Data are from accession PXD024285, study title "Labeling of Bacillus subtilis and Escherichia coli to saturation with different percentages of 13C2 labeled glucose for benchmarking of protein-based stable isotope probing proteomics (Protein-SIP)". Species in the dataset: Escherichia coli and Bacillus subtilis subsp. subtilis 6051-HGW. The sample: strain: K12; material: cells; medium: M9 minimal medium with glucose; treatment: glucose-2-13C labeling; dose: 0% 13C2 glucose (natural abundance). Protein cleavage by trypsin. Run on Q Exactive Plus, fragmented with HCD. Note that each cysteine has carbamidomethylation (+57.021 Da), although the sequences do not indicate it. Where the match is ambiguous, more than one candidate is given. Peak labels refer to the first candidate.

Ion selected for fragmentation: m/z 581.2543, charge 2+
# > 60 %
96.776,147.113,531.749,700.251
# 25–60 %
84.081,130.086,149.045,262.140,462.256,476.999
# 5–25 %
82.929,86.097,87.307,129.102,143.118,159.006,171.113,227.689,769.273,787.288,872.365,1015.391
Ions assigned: y1 at 147.113 | y2 at 262.140 | y4 at 462.256 | b6 at 700.251 | b7 at 787.288 | b9 at 1015.391 | y1-H2O at 129.102 | y1-NH3 at 130.086 | b7-H2O at 769.273 | imm. K-NH3 at 84.081 | imm. L/I at 86.097
Sequence: (pyro)-QDRDSDSLDK, probability 90%
Mods: cyclisation to pyroglutamate on the N-terminus; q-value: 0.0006; Species: Escherichia coli; Neutral mass: 1160.494 Da; Stretches of unproven order: Q1-D6